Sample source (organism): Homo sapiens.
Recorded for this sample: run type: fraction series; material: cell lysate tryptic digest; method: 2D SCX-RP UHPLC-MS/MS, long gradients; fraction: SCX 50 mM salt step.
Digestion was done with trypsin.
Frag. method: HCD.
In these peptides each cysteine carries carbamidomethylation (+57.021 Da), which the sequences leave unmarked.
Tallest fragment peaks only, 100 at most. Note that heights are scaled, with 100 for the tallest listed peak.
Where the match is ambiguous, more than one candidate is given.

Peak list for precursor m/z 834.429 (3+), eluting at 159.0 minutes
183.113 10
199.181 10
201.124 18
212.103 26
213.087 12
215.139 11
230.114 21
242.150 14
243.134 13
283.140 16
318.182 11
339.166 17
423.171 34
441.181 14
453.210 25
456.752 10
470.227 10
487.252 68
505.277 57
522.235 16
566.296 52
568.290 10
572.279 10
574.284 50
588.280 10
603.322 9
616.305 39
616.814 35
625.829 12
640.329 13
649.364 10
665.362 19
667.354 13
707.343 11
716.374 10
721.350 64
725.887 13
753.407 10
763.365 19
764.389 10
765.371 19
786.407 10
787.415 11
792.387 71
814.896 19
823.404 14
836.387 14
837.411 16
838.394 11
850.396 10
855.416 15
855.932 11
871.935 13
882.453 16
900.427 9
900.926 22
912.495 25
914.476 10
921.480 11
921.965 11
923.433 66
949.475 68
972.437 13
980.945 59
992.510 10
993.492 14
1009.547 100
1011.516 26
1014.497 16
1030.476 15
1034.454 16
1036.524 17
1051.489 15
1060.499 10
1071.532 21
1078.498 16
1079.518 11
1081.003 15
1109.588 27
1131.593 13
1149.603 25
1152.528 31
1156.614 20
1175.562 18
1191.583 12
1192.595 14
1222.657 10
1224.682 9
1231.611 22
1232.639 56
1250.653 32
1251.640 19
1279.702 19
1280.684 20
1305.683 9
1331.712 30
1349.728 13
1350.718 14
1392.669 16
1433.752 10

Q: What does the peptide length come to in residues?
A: The peptide is 22 residues long.

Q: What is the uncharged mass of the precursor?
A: The calculation (m/z − 1.00728) × 3 returns 2500.265 Da.

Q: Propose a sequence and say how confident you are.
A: (-17.03)-QVQNLVFHSLTVTQMAFSPNEK
ID confidence: near certain
Other contenders: none

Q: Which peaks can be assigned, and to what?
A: 792.387 y7, 949.475 b8, 487.252 y4, 923.433 y8, 721.350 y6, 1232.639 b11-H2O, 566.296 b5, 574.284 y5, 1250.653 b11, 1152.528 y10, 1331.712 b12-H2O, 212.103 int(PN), 1149.603 b10, 453.210 b4, 230.114 int(TQ), 665.362 b6, 201.124 int(SL), 339.166 b3, 1036.524 b9, 1034.454 y9-NH3, 882.453 b16-NH3²⁺, 1051.489 y9, 1349.728 b12, 1131.593 b10-H2O, 725.887 b13²⁺, 625.829 b11²⁺, 215.139 int(LT), 470.227 y4-NH3, 183.113 a2, 764.389 y20³⁺, 1433.752 b13-NH3, 1222.657 a11